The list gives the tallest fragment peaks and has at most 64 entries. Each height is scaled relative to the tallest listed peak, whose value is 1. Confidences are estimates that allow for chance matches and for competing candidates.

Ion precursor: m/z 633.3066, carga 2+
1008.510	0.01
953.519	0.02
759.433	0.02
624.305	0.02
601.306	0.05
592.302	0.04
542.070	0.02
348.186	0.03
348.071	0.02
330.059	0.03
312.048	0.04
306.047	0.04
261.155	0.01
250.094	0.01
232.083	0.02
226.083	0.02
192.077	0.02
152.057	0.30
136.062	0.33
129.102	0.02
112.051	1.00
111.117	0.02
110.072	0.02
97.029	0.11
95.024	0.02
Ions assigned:
110.072 → Imm-H
129.102 → y1-H2O
261.155 → y3
348.186 → y4
601.306 → parent-CH4SO++
624.305 → parent-H2O++
759.433 → y9
953.519 → y11
Rank 1: [Formyl]-HM[Oxidation]GHAGAIVSGGK (toss-up, 40%)

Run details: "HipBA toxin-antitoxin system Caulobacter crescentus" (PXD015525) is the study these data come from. The sample derives from Caulobacter vibrioides NA1000. Sample conditions: strain: NA1000; material: cells; genotype: wild type; time: exponential phase; medium: PYE; extract: SCX fraction, IMAC phosphopeptide enrichment. Digestion was done with trypsin. Acquired on Q Exactive with HCD.